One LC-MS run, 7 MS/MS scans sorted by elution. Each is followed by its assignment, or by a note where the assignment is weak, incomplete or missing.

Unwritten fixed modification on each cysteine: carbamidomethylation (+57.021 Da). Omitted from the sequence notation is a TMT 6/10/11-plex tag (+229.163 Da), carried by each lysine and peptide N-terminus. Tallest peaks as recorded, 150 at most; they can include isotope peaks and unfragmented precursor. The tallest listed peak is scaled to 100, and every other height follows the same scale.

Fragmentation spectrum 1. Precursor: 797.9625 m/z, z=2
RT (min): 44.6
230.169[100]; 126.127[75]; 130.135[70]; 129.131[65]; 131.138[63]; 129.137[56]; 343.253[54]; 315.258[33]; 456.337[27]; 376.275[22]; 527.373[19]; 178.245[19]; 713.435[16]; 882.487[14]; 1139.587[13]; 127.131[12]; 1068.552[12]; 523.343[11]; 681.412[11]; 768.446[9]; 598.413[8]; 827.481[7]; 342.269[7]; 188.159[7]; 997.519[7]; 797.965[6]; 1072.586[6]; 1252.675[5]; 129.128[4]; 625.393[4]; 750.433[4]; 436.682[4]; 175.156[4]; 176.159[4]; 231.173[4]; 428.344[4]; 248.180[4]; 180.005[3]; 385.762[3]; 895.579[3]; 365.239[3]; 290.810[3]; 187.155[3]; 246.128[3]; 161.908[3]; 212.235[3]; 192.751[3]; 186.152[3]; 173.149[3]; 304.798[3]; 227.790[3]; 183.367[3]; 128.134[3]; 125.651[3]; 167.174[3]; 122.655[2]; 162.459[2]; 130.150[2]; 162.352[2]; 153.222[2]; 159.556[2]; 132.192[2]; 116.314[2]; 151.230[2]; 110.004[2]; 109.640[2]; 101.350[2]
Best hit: IIAAN(deam)NSGTFK, near certain
Stretches of unproven order: G8-T9
Fragment assignments: [(376.275, "y1"), (523.343, "y2"), (681.412, "y4"), (768.446, "y5"), (882.487, "y6"), (997.519, "y7"), (1068.552, "y8"), (1139.587, "y9"), (1252.675, "y10"), (343.253, "b1"), (456.337, "b2"), (527.373, "b3"), (598.413, "b4"), (713.435, "b5"), (827.481, "b6"), (1072.586, "b9"), (750.433, "y5-H2O"), (315.258, "a1"), (428.344, "a2"), (797.965, "precursor(2+)"), (230.169, "whole tag"), (126.127, "reporter"), (127.131, "reporter"), (128.134, "reporter"), (129.128, "reporter"), (129.131, "reporter"), (129.137, "reporter"), (130.135, "reporter"), (131.138, "reporter"), (231.173, "whole tag 13C")]

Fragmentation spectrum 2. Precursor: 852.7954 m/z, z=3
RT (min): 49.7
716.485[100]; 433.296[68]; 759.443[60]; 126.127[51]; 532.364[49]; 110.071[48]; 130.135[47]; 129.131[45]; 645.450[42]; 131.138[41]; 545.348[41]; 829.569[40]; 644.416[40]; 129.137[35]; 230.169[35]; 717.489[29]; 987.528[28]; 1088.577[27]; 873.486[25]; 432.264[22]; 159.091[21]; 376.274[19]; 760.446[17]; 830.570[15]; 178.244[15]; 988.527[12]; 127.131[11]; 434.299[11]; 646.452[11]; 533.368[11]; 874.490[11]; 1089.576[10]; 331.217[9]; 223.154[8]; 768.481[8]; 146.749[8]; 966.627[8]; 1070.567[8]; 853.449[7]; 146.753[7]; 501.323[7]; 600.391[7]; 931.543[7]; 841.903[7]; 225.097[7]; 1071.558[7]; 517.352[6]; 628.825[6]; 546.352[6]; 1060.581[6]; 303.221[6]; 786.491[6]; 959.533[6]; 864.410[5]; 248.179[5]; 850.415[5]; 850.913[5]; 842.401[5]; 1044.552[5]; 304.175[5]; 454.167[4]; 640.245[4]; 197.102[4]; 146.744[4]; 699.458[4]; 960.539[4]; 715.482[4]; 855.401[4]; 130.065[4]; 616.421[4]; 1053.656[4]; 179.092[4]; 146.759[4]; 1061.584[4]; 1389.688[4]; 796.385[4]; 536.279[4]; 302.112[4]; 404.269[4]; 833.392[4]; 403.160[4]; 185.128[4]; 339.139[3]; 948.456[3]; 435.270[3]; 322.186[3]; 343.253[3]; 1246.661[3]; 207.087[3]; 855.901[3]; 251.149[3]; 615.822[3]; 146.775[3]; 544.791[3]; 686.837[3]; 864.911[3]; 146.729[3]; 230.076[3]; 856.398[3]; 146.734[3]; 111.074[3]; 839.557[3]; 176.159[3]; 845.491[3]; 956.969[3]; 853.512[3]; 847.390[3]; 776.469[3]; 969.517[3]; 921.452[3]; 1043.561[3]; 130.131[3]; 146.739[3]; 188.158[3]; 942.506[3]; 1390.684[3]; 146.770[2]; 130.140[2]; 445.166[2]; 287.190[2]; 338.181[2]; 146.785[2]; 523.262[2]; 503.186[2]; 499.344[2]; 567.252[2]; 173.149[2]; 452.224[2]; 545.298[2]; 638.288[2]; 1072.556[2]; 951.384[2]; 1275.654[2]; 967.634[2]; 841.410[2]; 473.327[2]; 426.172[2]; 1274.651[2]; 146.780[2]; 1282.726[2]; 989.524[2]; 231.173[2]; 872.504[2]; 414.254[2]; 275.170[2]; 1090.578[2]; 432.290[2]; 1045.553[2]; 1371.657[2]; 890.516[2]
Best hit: TTLVDNNTWN(deam)NSHIALVGK, likely / TTLVDNNTWNN(deam)SHIALVGK, long shot
Fragment assignments for the leading candidate: [(376.274, "y1"), (433.296, "y2"), (532.364, "y3"), (645.450, "y4"), (716.485, "y5"), (829.569, "y6"), (966.627, "y7"), (1053.656, "y8"), (1282.726, "y10"), (331.217, "b1"), (432.264, "b2"), (545.348, "b3"), (644.416, "b4"), (759.443, "b5"), (873.486, "b6"), (987.528, "b7"), (1088.577, "b8"), (1274.651, "b9"), (1389.688, "b10"), (864.410, "b13(2+)"), (699.458, "y5-NH3"), (414.254, "b2-H2O"), (969.517, "b7-H2O"), (1070.567, "b8-H2O"), (855.401, "b13-H2O(2+)"), (303.221, "a1"), (404.269, "a2"), (517.352, "a3"), (616.421, "a4"), (845.491, "a6"), (959.533, "a7"), (1060.581, "a8"), (1246.661, "a9"), (185.128, "int. IA"), (197.102, "int. SH-CO"), (207.087, "int. SH-H2O"), (223.154, "int. HI-CO"), (225.097, "int. SH"), (230.076, "int. DN"), (251.149, "int. HI"), (302.112, "int. WN(deam)"), (322.186, "int. HIA"), (338.181, "int. SHI"), (339.139, "int. NSH"), (403.160, "int. TWN(deam)"), (435.270, "int. HIAL"), (445.166, "int. DNNT"), (452.224, "int. NSHI"), (454.167, "int. N(deam)NSH"), (503.186, "int. WN(deam)NS"), (110.071, "imm H"), (159.091, "imm W"), (230.169, "whole tag"), (126.127, "reporter"), (127.131, "reporter"), (129.131, "reporter"), (129.137, "reporter"), (130.131, "reporter"), (130.135, "reporter"), (130.140, "reporter"), (131.138, "reporter"), (111.074, "imm H 13C"), (231.173, "whole tag 13C"), (434.299, "y2 13C"), (533.368, "y3 13C"), (546.352, "b3 13C"), (646.452, "y4 13C"), (717.489, "y5 13C"), (760.446, "b5 13C"), (830.570, "y6 13C"), (855.901, "b13-H2O(2+) 13C"), (856.398, "b13-H2O(2+) 13C2"), (864.911, "b13(2+) 13C"), (874.490, "b6 13C"), (960.539, "a7 13C"), (967.634, "y7 13C"), (988.527, "b7 13C"), (989.524, "b7 13C2"), (1061.584, "a8 13C"), (1071.558, "b8-H2O 13C"), (1072.556, "b8-H2O 13C2"), (1089.576, "b8 13C"), (1090.578, "b8 13C2"), (1275.654, "b9 13C"), (1390.684, "b10 13C")]

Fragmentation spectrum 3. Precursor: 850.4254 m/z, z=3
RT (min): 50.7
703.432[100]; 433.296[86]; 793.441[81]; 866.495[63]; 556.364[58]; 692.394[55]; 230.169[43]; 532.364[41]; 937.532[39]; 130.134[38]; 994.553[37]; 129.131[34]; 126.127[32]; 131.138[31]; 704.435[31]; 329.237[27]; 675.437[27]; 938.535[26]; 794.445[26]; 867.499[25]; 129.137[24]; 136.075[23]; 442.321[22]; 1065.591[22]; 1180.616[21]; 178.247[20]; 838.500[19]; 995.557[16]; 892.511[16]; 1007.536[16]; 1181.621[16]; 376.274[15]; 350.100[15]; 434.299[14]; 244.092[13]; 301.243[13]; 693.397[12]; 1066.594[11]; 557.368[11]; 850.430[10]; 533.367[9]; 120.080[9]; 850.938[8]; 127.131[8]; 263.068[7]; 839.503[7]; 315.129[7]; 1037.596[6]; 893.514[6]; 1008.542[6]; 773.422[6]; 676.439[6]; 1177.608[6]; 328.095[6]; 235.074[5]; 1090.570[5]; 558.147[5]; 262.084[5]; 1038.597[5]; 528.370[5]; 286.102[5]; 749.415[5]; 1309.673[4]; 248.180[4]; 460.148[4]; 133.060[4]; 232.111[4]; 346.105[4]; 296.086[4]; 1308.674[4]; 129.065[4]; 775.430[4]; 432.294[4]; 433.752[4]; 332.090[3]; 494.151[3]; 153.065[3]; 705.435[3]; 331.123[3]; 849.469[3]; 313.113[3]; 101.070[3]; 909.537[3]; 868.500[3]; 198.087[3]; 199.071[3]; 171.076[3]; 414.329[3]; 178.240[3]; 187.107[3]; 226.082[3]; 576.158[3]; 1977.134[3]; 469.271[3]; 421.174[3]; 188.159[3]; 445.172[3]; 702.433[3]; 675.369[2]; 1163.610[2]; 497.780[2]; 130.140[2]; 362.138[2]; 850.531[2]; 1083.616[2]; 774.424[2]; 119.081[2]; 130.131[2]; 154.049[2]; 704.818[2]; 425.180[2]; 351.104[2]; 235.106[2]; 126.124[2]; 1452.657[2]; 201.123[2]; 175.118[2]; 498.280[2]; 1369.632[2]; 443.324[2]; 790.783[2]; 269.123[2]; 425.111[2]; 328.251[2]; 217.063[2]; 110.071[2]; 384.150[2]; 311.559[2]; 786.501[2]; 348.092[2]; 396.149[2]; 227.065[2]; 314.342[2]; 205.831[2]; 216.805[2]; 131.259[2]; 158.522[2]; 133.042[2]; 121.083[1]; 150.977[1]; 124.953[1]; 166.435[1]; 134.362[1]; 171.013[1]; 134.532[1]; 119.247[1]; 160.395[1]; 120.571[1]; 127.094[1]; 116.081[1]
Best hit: VINFYAGAN(deam)QSM(ox)N(deam)VTCVGK, very likely
Stretches of unproven order: S11-M12
Fragment assignments: [(376.274, "y1"), (433.296, "y2"), (532.364, "y3"), (692.394, "y4"), (793.441, "y5"), (892.511, "y6"), (1007.536, "y7"), (329.237, "b1"), (442.321, "b2"), (556.364, "b3"), (703.432, "b4"), (866.495, "b5"), (937.532, "b6"), (994.553, "b7"), (1065.591, "b8"), (1180.616, "b9"), (1308.674, "b10"), (675.369, "y4-NH3"), (775.430, "y5-H2O"), (1090.570, "y8-CH4SO"), (1177.608, "y9-CH4SO"), (301.243, "a1"), (414.329, "a2"), (528.370, "a3"), (675.437, "a4"), (838.500, "a5"), (909.537, "a6"), (1037.596, "a8"), (850.430, "precursor(3+)"), (129.065, "int. AG"), (201.123, "int. VT"), (217.063, "int. SM(ox)-H2O"), (235.074, "int. SM(ox)"), (235.106, "int. YA"), (244.092, "int. N(deam)Q"), (262.084, "int. TC"), (263.068, "int. M(ox)N(deam)"), (313.113, "int. N(deam)QS-H2O"), (315.129, "int. AN(deam)Q"), (331.123, "int. N(deam)QS"), (332.090, "int. SM(ox)N(deam)-H2O"), (350.100, "int. SM(ox)N(deam)"), (362.138, "int. M(ox)N(deam)V"), (425.180, "int. NFY"), (101.070, "imm Q"), (120.080, "imm F"), (133.042, "imm C(cam)"), (136.075, "imm Y"), (230.169, "whole tag"), (126.124, "reporter"), (126.127, "reporter"), (127.131, "reporter"), (129.131, "reporter"), (129.137, "reporter"), (130.131, "reporter"), (130.134, "reporter"), (130.140, "reporter"), (131.138, "reporter"), (121.083, "imm F 13C"), (351.104, "int. SM(ox)N(deam) 13C"), (434.299, "y2 13C"), (443.324, "b2 13C"), (533.367, "y3 13C"), (557.368, "b3 13C"), (676.439, "a4 13C"), (693.397, "y4 13C"), (704.435, "b4 13C"), (705.435, "b4 13C2"), (794.445, "y5 13C"), (839.503, "a5 13C"), (867.499, "b5 13C"), (868.500, "b5 13C2"), (893.514, "y6 13C"), (938.535, "b6 13C"), (995.557, "b7 13C"), (1008.542, "y7 13C"), (1038.597, "a8 13C"), (1066.594, "b8 13C"), (1181.621, "b9 13C"), (1309.673, "b10 13C")]

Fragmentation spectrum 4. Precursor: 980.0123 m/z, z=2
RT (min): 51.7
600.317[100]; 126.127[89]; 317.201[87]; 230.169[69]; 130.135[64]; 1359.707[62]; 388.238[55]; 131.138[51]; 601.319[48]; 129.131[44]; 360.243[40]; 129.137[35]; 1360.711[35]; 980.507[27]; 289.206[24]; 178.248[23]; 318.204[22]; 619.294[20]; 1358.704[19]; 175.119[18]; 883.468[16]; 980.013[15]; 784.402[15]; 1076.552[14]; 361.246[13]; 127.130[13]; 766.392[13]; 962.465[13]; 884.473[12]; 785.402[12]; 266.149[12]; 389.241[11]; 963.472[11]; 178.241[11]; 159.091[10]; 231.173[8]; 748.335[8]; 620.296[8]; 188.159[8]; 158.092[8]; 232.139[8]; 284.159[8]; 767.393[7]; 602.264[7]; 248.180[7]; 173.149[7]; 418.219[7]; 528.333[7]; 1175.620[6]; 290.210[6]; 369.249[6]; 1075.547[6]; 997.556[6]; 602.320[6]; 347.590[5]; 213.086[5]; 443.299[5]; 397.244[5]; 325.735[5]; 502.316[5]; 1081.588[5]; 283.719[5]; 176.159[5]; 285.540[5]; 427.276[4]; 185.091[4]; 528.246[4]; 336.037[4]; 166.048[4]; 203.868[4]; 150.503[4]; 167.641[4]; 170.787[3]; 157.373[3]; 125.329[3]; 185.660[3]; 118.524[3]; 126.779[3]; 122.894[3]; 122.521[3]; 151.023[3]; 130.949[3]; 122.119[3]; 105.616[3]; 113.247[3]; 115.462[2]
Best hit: SAPDPSVITLENSWGR isolated at M+1, near certain
Stretches of unproven order: P3-D4, P5-S6, T9-L10, N12-S13
Fragment assignments: [(175.119, "y1"), (232.139, "y2"), (418.219, "y3"), (619.294, "y5"), (748.335, "y6"), (962.465, "y8"), (1075.547, "y9"), (1358.704, "y12"), (317.201, "b1"), (388.238, "b2"), (600.317, "b4"), (784.402, "b6"), (883.468, "b7"), (158.092, "y1-NH3"), (602.264, "y5-NH3"), (766.392, "b6-H2O"), (289.206, "a1"), (360.243, "a2"), (185.091, "int. PS"), (213.086, "int. PD"), (266.149, "int. PSV-H2O"), (284.159, "int. PSV"), (397.244, "int. PSVI"), (159.091, "imm W"), (230.169, "whole tag"), (126.127, "reporter"), (127.130, "reporter"), (129.131, "reporter"), (129.137, "reporter"), (130.135, "reporter"), (131.138, "reporter"), (231.173, "whole tag 13C"), (290.210, "a1 13C"), (318.204, "b1 13C"), (361.246, "a2 13C"), (389.241, "b2 13C"), (601.319, "b4 13C"), (602.320, "b4 13C2"), (620.296, "y5 13C"), (767.393, "b6-H2O 13C"), (785.402, "b6 13C"), (884.473, "b7 13C"), (963.472, "y8 13C"), (1076.552, "y9 13C"), (1359.707, "y12 13C"), (1360.711, "y12 13C2")]

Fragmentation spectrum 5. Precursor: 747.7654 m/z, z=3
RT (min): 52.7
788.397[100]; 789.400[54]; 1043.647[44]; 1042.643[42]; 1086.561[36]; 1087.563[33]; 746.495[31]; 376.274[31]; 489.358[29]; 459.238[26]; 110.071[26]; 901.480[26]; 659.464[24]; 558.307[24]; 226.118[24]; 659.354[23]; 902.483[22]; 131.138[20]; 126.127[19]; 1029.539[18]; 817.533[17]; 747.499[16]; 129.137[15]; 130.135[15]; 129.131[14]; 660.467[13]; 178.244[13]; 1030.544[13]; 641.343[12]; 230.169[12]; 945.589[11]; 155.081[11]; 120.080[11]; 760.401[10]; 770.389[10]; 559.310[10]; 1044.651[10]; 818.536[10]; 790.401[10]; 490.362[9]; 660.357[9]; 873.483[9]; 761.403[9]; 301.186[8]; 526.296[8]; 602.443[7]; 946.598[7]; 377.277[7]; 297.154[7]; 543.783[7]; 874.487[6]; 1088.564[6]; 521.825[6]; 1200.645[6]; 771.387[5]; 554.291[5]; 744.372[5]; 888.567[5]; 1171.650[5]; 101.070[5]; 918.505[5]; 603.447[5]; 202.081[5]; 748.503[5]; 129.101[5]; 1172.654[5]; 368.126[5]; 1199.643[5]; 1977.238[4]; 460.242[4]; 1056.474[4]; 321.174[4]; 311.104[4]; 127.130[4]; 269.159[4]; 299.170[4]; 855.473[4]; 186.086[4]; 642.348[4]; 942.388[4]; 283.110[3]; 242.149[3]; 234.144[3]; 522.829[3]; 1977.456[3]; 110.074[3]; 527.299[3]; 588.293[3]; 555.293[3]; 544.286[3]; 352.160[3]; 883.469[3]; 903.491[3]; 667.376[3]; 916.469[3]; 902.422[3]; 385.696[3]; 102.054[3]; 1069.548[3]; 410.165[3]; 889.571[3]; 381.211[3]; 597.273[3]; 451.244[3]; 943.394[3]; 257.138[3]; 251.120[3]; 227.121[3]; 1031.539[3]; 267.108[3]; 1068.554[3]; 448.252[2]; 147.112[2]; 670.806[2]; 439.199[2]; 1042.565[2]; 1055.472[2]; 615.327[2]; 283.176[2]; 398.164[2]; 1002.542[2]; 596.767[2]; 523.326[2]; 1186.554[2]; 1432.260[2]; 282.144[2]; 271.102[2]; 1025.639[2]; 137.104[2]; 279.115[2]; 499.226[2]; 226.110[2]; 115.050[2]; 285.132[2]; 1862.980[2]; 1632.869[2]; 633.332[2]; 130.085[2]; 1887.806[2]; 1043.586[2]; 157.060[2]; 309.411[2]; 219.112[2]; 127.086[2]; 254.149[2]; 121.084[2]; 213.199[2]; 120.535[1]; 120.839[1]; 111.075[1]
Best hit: N(deam)NVTEIQGIPGAASGLIK, toss-up / NN(deam)VTEIQGIPGAASGLIK, toss-up
Fragment assignments for the leading candidate: [(376.274, "y1"), (489.358, "y2"), (602.443, "y3"), (659.464, "y4"), (817.533, "y6"), (888.567, "y7"), (945.589, "y8"), (1042.643, "y9"), (521.825, "y9(2+)"), (459.238, "b2"), (558.307, "b3"), (659.354, "b4"), (788.397, "b5"), (901.480, "b6"), (1029.539, "b7"), (1086.561, "b8"), (1199.643, "b9"), (641.343, "b4-H2O"), (770.389, "b5-H2O"), (883.469, "b6-H2O"), (1068.554, "b8-H2O"), (760.401, "a5"), (873.483, "a6"), (1171.650, "a9"), (127.086, "int. PG-CO"), (155.081, "int. PG"), (186.086, "int. QG"), (226.118, "int. PGA"), (242.149, "int. IQ"), (297.154, "int. PGAA"), (299.170, "int. IQG"), (101.070, "imm Q"), (102.054, "imm E"), (230.169, "whole tag"), (126.127, "reporter"), (127.130, "reporter"), (129.131, "reporter"), (129.137, "reporter"), (130.135, "reporter"), (131.138, "reporter"), (227.121, "int. PGA 13C"), (377.277, "y1 13C"), (460.242, "b2 13C"), (490.362, "y2 13C"), (559.310, "b3 13C"), (603.447, "y3 13C"), (642.348, "b4-H2O 13C"), (660.357, "b4 13C"), (660.467, "y4 13C"), (761.403, "a5 13C"), (771.387, "b5-H2O 13C"), (789.400, "b5 13C"), (790.401, "b5 13C2"), (818.536, "y6 13C"), (874.487, "a6 13C"), (889.571, "y7 13C"), (902.483, "b6 13C"), (903.491, "b6 13C2"), (946.598, "y8 13C"), (1030.544, "b7 13C"), (1031.539, "b7 13C2"), (1043.647, "y9 13C"), (1044.651, "y9 13C2"), (1069.548, "b8-H2O 13C"), (1087.563, "b8 13C"), (1088.564, "b8 13C2"), (1172.654, "a9 13C"), (1200.645, "b9 13C")]

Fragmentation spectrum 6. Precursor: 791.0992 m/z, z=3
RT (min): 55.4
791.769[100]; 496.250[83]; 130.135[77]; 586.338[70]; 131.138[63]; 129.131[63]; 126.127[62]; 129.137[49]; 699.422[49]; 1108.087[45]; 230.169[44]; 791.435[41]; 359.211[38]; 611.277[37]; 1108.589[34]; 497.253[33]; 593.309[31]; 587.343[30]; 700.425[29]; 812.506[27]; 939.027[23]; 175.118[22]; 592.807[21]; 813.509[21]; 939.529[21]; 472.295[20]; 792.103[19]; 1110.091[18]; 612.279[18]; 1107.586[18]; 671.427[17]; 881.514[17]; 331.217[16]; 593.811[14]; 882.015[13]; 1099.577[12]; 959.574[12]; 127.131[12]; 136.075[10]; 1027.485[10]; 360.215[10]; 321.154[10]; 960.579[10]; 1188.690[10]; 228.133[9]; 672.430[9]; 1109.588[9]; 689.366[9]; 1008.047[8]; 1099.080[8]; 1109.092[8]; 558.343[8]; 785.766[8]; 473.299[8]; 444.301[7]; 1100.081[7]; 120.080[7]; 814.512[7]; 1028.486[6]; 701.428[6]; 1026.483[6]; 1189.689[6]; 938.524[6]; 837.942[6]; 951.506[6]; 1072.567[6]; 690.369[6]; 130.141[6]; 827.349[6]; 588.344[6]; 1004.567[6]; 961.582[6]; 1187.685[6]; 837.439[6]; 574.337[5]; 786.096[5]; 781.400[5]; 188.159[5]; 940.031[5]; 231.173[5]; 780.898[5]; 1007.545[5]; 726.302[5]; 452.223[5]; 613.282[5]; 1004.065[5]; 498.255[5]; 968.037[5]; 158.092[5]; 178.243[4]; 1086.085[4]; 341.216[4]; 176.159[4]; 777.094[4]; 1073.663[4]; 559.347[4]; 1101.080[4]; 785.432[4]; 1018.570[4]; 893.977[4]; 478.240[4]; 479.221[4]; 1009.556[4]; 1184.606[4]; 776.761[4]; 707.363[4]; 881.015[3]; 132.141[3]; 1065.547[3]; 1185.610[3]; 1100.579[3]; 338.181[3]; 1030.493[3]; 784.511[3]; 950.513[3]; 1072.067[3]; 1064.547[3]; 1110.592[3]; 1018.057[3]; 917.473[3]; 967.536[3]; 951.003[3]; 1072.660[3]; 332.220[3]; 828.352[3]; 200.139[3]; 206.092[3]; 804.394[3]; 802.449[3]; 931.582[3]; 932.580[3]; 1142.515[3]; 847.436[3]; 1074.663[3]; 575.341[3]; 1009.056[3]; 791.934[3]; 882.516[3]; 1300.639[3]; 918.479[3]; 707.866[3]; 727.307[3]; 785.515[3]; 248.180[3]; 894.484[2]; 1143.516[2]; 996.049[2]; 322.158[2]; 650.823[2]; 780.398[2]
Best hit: ELNILFLN(deam)KTDN(deam)GTYR, near certain
Stretches of unproven order: G13-T14
Fragment assignments: [(175.118, "y1"), (338.181, "y2"), (496.250, "y4"), (611.277, "y5"), (726.302, "y6"), (827.349, "y7"), (1184.606, "y8"), (592.807, "y8(2+)"), (780.398, "y11(2+)"), (359.211, "b1"), (472.295, "b2"), (586.338, "b3"), (699.422, "b4"), (812.506, "b5"), (959.574, "b6"), (1072.660, "b7"), (1187.685, "b8"), (881.015, "b11(2+)"), (938.524, "b12(2+)"), (1099.080, "b15(2+)"), (158.092, "y1-NH3"), (321.154, "y2-NH3"), (478.240, "y4-H2O"), (479.221, "y4-NH3"), (331.217, "a1"), (444.301, "a2"), (558.343, "a3"), (671.427, "a4"), (784.511, "a5"), (931.582, "a6"), (200.139, "int. LN-CO"), (228.133, "int. LN"), (341.216, "int. LNI"), (574.337, "int. N(deam)KT"), (689.366, "int. N(deam)KTD"), (120.080, "imm F"), (136.075, "imm Y"), (230.169, "whole tag"), (126.127, "reporter"), (127.131, "reporter"), (129.131, "reporter"), (129.137, "reporter"), (130.135, "reporter"), (130.141, "reporter"), (131.138, "reporter"), (132.141, "reporter 13C"), (231.173, "whole tag 13C"), (322.158, "y2-NH3 13C"), (332.220, "a1 13C"), (360.215, "b1 13C"), (473.299, "b2 13C"), (497.253, "y4 13C"), (498.255, "y4 13C2"), (559.347, "a3 13C"), (575.341, "int. N(deam)KT 13C"), (587.343, "b3 13C"), (588.344, "b3 13C2"), (593.309, "y8(2+) 13C"), (593.811, "y8(2+) 13C2"), (612.279, "y5 13C"), (613.282, "y5 13C2"), (672.430, "a4 13C"), (690.369, "int. N(deam)KTD 13C"), (700.425, "b4 13C"), (701.428, "b4 13C2"), (727.307, "y6 13C"), (785.515, "a5 13C"), (813.509, "b5 13C"), (814.512, "b5 13C2"), (828.352, "y7 13C"), (932.580, "a6 13C"), (960.579, "b6 13C"), (961.582, "b6 13C2"), (1073.663, "b7 13C"), (1074.663, "b7 13C2"), (1099.577, "b15(2+) 13C"), (1100.081, "b15(2+) 13C2"), (1100.579, "b15(2+) 13C3"), (1185.610, "y8 13C")]

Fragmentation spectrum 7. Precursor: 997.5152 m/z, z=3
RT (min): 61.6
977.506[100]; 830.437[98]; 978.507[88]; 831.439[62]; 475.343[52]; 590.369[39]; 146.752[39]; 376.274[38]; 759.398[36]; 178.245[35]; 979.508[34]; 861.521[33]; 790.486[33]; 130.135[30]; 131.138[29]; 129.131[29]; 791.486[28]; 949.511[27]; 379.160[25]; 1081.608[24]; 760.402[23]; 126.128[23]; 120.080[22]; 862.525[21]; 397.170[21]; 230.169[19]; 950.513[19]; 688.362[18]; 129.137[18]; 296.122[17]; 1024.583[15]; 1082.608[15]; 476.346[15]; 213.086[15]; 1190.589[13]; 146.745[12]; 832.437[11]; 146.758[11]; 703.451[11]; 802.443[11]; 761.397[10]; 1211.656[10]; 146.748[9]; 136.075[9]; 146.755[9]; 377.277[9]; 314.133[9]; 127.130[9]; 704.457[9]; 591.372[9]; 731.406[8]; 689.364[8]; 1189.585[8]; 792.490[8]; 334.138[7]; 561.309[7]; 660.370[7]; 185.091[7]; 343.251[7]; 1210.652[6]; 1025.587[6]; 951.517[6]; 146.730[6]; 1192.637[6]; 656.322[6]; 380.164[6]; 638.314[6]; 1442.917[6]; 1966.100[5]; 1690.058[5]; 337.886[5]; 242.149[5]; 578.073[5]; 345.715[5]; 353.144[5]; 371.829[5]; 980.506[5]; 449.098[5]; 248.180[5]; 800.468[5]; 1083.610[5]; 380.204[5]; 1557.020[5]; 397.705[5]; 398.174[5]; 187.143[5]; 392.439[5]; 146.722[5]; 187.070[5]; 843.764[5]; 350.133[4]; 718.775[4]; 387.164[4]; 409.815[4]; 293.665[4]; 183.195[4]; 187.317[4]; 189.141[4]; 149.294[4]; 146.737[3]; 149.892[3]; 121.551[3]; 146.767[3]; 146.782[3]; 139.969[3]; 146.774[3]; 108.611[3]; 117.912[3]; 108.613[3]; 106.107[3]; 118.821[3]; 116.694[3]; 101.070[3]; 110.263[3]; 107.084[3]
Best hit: LGCQAAFPN(deam)TTLQFEGYASLDVK isolated at M+1, very likely
Stretches of unproven order: G2-Q4, P8-N9, T10-F14
Fragment assignments: [(376.274, "y1"), (475.343, "y2"), (590.369, "y3"), (703.451, "y4"), (790.486, "y5"), (861.521, "y6"), (1024.583, "y7"), (1081.608, "y8"), (1210.652, "y9"), (343.251, "b1"), (688.362, "b4"), (759.398, "b5"), (830.437, "b6"), (977.506, "b7"), (1189.585, "b9"), (1192.637, "y9-H2O"), (660.370, "a4"), (731.406, "a5"), (802.443, "a6"), (949.511, "a7"), (185.091, "int. PN(deam)-CO"), (187.070, "int. EG"), (213.086, "int. PN(deam)"), (242.149, "int. LQ"), (296.122, "int. PN(deam)T-H2O"), (314.133, "int. PN(deam)T"), (334.138, "int. FEG"), (350.133, "int. EGY"), (379.160, "int. GYAS"), (656.322, "int. PN(deam)TTLQ"), (101.070, "imm Q"), (120.080, "imm F"), (136.075, "imm Y"), (230.169, "whole tag"), (126.128, "reporter"), (127.130, "reporter"), (129.131, "reporter"), (129.137, "reporter"), (130.135, "reporter"), (131.138, "reporter"), (377.277, "y1 13C"), (380.164, "int. GYAS 13C"), (476.346, "y2 13C"), (591.372, "y3 13C"), (689.364, "b4 13C"), (704.457, "y4 13C"), (760.402, "b5 13C"), (761.397, "b5 13C2"), (791.486, "y5 13C"), (792.490, "y5 13C2"), (831.439, "b6 13C"), (832.437, "b6 13C2"), (862.525, "y6 13C"), (950.513, "a7 13C"), (951.517, "a7 13C2"), (978.507, "b7 13C"), (979.508, "b7 13C2"), (980.506, "b7 13C3"), (1025.587, "y7 13C"), (1082.608, "y8 13C"), (1083.610, "y8 13C2"), (1190.589, "b9 13C"), (1211.656, "y9 13C")]

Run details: Recorded for this sample: organism: Mus musculus; material: cerebral cortex; time: adult; extract: N-glycopeptides (HILIC and multi-lectin enrichment, PNGase F deglycosylated); fraction: 11. The proteins had been digested by trypsin. The instrument in this experiment was Orbitrap Fusion Lumos; ions were fragmented by HCD.